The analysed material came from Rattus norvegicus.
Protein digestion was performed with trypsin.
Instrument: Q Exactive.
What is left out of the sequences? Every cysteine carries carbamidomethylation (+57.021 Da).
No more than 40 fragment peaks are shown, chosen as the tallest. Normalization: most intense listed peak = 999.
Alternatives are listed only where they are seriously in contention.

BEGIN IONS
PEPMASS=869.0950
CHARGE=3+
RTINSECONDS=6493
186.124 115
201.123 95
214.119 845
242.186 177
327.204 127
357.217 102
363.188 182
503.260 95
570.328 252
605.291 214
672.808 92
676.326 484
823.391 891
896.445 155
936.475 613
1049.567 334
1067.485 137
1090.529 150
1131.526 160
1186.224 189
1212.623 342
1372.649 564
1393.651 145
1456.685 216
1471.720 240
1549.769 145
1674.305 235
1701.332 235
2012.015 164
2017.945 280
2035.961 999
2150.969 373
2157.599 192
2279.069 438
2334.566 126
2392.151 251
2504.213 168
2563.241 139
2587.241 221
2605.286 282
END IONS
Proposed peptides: {"[Carbamyl]-AVLKDPNDHTVCYLLFANQSEK": "90%"}
Mods: carbamylation on the N-terminus
Formula: C114H177N31O37S
Matched intensity: 75%
From protein: NADH-cytochrome b5 reductase 3 (Cyb5r3, P20070)
Residues: 193-214
Protein's organism: Rattus norvegicus
Precursor neutral mass: 2604.263 Da
Order not shown by the fragments: A1-V2, P6-D8, H9-T10, N18-Q19, S20-K22
Explained peaks:
m/z 2035.961: y17
m/z 823.391: y7
m/z 214.119: b2
m/z 936.475: y8
m/z 1372.649: y11
m/z 676.326: y6
m/z 2279.069: y19
m/z 2150.969: y18
m/z 1212.623: y10
m/z 1049.567: y9
m/z 2017.945: y17-H2O
m/z 570.328: b5
m/z 2392.151: y20
m/z 1471.720: y12
m/z 605.291: y5
m/z 363.188: y3
m/z 242.186: int LK
m/z 1131.526: y19-NH3++
m/z 896.445: b8
m/z 1393.651: b12
m/z 1067.485: y18-NH3++
m/z 327.204: b3
m/z 186.124: a2
m/z 201.123: int TV